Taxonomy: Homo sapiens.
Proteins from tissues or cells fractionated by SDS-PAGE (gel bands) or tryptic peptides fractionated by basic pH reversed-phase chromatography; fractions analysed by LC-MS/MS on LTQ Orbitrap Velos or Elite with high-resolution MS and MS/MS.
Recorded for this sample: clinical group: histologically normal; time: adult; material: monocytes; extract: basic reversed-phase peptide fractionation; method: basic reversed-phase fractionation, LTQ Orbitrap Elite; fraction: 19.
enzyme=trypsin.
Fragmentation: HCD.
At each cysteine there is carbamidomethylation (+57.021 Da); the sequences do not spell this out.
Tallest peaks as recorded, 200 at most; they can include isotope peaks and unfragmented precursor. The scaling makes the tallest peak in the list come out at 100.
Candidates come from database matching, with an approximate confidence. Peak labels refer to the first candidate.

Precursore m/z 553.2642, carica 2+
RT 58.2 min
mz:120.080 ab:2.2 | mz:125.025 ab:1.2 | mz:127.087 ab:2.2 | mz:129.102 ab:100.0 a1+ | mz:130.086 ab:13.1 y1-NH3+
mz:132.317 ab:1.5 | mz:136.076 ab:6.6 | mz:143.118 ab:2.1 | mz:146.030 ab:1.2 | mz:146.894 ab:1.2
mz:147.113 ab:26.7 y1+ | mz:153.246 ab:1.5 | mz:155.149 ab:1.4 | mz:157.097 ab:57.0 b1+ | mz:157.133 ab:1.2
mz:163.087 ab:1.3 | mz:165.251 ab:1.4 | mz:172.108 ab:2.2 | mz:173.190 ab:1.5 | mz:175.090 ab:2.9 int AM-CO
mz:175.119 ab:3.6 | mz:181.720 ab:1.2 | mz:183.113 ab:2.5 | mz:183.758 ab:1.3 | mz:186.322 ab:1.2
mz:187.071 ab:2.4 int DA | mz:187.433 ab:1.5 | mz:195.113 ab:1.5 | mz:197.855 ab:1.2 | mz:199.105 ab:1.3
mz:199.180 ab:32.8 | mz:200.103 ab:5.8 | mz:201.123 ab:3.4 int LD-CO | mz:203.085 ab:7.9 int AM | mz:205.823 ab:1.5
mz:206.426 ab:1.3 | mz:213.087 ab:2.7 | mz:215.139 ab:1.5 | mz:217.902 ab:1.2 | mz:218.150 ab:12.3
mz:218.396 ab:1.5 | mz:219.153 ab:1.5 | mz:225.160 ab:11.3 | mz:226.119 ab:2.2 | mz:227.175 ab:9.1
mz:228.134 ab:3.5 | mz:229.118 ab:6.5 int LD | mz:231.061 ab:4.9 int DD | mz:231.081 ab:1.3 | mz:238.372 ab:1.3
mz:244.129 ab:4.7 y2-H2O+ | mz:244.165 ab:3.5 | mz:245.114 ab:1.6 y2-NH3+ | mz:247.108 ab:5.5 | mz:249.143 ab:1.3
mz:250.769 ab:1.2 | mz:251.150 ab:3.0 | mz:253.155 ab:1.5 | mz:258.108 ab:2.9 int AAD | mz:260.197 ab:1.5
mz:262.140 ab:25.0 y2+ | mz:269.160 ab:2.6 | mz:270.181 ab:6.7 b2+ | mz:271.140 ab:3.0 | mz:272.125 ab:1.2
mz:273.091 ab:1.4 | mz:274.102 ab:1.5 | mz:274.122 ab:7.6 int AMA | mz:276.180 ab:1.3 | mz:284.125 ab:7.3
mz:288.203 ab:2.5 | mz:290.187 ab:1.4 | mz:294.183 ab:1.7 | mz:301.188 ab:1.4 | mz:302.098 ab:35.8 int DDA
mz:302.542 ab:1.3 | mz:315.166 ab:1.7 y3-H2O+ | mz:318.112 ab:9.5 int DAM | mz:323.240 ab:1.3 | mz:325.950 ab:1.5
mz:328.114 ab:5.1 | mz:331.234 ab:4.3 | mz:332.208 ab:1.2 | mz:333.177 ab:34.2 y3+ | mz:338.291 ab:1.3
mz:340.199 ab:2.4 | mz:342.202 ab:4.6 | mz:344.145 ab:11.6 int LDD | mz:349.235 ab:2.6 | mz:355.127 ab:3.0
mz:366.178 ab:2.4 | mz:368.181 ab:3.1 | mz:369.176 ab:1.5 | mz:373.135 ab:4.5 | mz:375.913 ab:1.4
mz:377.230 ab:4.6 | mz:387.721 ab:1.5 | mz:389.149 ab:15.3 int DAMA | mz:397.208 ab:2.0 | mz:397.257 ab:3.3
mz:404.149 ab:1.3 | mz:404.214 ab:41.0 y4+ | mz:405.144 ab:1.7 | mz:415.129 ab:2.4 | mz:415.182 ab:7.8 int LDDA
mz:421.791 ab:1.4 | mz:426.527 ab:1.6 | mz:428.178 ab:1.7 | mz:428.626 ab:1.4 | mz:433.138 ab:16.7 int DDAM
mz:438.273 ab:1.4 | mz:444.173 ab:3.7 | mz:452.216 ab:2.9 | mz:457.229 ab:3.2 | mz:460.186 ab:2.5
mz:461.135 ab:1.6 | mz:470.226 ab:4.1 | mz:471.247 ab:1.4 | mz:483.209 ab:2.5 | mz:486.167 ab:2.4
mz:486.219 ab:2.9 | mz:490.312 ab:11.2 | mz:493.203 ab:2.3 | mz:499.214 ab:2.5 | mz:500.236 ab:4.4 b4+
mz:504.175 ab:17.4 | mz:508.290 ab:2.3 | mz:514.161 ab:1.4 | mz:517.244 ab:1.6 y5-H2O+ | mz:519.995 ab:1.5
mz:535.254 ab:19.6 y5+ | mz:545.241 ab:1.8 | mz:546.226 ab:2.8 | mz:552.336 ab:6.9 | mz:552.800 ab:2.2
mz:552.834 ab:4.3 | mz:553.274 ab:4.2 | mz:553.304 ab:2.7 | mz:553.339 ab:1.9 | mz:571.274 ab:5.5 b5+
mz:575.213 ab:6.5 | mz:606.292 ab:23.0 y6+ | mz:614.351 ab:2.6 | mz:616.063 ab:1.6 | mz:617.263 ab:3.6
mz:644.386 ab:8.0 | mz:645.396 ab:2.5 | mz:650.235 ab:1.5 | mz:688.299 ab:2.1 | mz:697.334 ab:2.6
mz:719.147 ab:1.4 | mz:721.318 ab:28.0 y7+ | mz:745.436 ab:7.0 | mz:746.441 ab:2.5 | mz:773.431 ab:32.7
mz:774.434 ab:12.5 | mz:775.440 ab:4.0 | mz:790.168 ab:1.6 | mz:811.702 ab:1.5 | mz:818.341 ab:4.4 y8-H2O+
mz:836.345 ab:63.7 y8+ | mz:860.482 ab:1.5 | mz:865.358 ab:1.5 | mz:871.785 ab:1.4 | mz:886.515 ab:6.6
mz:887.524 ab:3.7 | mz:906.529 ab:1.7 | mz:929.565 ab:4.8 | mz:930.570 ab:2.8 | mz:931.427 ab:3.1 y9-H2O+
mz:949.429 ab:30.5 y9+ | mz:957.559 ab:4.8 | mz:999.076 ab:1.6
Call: [Carbamyl]-LLDDAMAADK
Reliability: secure
Mods: carbamylation on the N-terminus | Formula: C45H76N12O18S | Theoretical neutral mass: 1104.5121 Da | Cleavages seen: 9 of 9 | Taxon: Homo sapiens | Stretches of unproven order: none